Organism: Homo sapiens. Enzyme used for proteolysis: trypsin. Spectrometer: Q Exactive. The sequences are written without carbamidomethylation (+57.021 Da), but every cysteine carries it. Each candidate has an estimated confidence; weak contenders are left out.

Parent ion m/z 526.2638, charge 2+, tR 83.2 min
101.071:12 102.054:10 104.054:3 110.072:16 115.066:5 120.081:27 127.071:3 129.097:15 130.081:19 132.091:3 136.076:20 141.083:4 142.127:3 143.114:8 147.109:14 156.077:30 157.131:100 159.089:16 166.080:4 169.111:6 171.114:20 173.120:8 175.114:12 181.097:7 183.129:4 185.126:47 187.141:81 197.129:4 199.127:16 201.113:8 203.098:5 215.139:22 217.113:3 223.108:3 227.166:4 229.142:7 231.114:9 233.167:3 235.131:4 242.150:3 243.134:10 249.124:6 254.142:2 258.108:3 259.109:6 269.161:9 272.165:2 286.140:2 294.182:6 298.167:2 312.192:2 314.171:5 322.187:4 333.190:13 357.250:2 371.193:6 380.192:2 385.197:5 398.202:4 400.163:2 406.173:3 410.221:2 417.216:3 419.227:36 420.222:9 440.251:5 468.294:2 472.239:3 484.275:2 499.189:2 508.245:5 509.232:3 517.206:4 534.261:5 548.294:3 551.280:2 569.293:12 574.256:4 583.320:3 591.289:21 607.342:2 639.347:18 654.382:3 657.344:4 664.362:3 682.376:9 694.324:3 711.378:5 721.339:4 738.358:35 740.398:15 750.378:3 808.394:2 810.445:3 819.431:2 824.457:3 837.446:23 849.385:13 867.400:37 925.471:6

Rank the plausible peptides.
ALEFGNSWK - almost certain

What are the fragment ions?
y2 (333.190); y3 (420.222); y4 (534.261); y5 (591.289); y6 (738.358); y7 (867.400); b2 (185.126); b3 (314.171); y5-NH3 (574.256); y6-NH3 (721.339); y7-H2O (849.385); a2 (157.131); int(FGNS) (406.173); immonium E (102.054); immonium F (120.081); immonium W (159.089)

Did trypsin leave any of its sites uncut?
None present.

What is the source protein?
Mucin-19 (MUC19, Q7Z5P9), residues 1433 to 1441 (not unique: other genes encoding it, 1).